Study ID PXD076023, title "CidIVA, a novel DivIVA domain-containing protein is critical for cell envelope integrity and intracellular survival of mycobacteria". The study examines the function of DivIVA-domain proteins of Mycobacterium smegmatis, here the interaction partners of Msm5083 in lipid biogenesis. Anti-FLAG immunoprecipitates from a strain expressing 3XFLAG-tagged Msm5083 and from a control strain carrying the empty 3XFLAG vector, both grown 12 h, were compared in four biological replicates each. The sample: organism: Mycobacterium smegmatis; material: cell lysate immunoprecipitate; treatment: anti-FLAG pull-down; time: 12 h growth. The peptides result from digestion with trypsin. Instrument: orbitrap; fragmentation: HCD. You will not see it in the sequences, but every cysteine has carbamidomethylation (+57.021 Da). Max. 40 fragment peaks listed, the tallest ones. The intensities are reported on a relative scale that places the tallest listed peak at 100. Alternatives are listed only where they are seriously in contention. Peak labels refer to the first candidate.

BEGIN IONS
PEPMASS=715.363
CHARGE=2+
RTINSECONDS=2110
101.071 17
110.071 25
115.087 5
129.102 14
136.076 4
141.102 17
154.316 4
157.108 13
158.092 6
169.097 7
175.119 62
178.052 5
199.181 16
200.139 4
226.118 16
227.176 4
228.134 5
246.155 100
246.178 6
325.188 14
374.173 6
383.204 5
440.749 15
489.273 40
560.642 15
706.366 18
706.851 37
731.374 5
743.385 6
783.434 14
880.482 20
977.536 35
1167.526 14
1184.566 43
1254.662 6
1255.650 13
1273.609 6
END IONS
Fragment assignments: y1 = 175.119; y2 = 246.155; y11 = 1273.609; b3 = 383.204; b6 = 743.385; b10 = 1184.566; y1-H2O = 157.108; y1-NH3 = 158.092; b10-NH3 = 1167.526; precursor-NH3^2 = 706.851; int(PEF) = 374.173; immonium Q = 101.071
Peptide call: RPEFNVPTQDAR 90%
Mods: none
Molecular formula: C61H96N20O20
Monoisotopic mass: 1428.7110 Da
Matched intensity: 49%
Bond coverage: 5 of 11
Precursor neutral mass: 1428.711 Da
Order not fixed by the main ion series: P2-E3, F4-V6, P7-D10